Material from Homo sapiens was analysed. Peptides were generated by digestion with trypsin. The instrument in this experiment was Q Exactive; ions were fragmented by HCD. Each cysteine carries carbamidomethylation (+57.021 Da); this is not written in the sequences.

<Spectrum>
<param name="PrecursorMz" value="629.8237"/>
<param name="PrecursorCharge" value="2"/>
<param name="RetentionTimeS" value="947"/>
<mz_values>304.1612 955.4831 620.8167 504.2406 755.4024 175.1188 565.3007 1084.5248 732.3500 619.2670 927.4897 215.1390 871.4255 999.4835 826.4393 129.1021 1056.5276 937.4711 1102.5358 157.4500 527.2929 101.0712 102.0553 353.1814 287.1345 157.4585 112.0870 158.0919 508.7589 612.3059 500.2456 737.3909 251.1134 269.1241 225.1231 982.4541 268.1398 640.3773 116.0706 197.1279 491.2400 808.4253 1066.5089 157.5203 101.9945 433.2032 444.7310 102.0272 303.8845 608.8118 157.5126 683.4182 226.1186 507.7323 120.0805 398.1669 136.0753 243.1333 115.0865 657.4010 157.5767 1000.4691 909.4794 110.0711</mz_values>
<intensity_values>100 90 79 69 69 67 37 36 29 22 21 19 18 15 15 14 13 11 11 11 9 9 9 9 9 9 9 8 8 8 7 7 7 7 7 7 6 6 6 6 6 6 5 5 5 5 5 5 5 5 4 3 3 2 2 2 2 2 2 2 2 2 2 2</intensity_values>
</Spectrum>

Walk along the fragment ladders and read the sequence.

The precursor ion (m/z 629.8237, charge 2+) has a neutral mass of 1257.633 Da.

Here is the y series, read from the C-terminus and starting from water plus a proton (19.018):
y1 175.1188: +156.1010 = R
y2 304.1612: +129.0424 = E
y3 433.2032: +129.0420 = E
y4 504.2406: +71.0374 = A
y5 619.2670: +115.0264 = D
y6 732.3500: +113.0830 = L/I
The whole peptide (MH+) lies 526.29 above the last y ion, matching a gap that this step does not resolve

Starting from a proton (1.007), the b series reads from the N-terminus:
b2 243.1333: +242.1260 = possibly E + L/I, or K + N (order not shown)
b4 527.2929: +284.1596 = possibly Q + R (order not shown)
b5 640.3773: +113.0844 = L/I
b6 755.4024: +115.0251 = D
b7 826.4393: +71.0369 = A
b8 955.4831: +129.0438 = E
b9 1084.5248: +129.0417 = E
Subtract the last b ion from the whole peptide (MH+, less water): 156.10 = R

Combined: <gap 242.1260><gap 284.1596>LDAEER. These steps give only the mass of each gap. L is written for L/I.

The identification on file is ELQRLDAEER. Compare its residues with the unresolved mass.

The gap of 242.1260 is EL, calculated 242.127.
The gap of 284.1596 is QR, calculated 284.160.
The whole peptide comes to 1257.631 Da, against 1257.633 measured.

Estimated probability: 99%
Peak annotations: 101.0712 = imm. Q, 102.0553 = a1, 112.0870 = imm. R-NH3, 158.0919 = y1-NH3, 175.1188 = y1, 215.1390 = a2, 225.1231 = b2-H2O, 243.1333 = b2, 287.1345 = y2-NH3, 304.1612 = y2, 353.1814 = b3-H2O, 433.2032 = y3, 444.7310 = y7++, 500.2456 = y8-NH3++, 504.2406 = y4, 508.7589 = y8++, 527.2929 = b4, 565.3007 = y9++, 619.2670 = y5, 620.8167 = precursor-H2O++, 640.3773 = b5, 732.3500 = y6, 737.3909 = b6-H2O, 755.4024 = b6, 808.4253 = b7-H2O, 826.4393 = b7, 871.4255 = y7-NH3, 927.4897 = a8, 937.4711 = b8-H2O, 955.4831 = b8, 999.4835 = y8-NH3, 1056.5276 = a9, 1066.5089 = b9-H2O, 1084.5248 = b9